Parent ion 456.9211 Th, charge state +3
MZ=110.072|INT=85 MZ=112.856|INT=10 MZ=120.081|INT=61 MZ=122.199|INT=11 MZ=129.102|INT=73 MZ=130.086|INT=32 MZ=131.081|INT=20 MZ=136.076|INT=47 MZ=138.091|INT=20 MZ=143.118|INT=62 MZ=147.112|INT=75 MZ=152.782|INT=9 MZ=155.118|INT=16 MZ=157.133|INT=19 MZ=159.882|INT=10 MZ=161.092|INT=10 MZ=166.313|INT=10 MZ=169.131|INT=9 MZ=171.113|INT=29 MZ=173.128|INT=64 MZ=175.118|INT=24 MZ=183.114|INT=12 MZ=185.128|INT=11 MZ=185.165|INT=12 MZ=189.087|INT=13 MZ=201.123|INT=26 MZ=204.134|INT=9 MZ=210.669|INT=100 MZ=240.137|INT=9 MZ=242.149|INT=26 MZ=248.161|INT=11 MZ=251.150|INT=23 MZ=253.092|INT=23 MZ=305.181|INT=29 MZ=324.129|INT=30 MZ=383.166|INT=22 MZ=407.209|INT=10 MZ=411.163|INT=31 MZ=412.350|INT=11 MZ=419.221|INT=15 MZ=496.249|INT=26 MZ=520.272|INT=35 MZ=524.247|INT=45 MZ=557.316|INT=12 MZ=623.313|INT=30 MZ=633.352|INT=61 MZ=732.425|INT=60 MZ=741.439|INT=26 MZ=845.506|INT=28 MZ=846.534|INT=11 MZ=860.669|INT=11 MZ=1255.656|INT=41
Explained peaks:
ion	m/z
imm(H)	110.072
y1-H2O	129.102
y1-NH3	130.086
y1	147.112
a2	173.128
b2-H2O	183.114
b2	201.123
y2	248.161
int HL	251.150
int DH	253.092
y3	305.181
int ADH	324.129
int SADH	411.163
y4	419.221
a5	496.249
y5	520.272
b5	524.247
y6	633.352
y7	732.425
y8	845.506
y12	1255.656
Likeliest peptide: LSADHLVITNGTK
Confidence: 99%
Modifications: none | Elemental formula: C59H101N17O20 | Mass error: +0.4 ppm | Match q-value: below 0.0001 | Source protein: Phenylalanine--tRNA ligase beta subunit (pheT, P17922) | Position in protein: 306-318 | Protein's organism: Bacillus subtilis | Measured neutral mass: 1367.741 Da | Stretches of unproven order: A3-H5

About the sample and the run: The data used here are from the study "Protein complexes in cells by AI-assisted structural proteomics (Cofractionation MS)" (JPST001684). The analysed material came from Bacillus subtilis subsp. subtilis str. 168. The sample: strain: 168. Peptides were produced with trypsin as the protease. What were the spectra measured on? Q Exactive.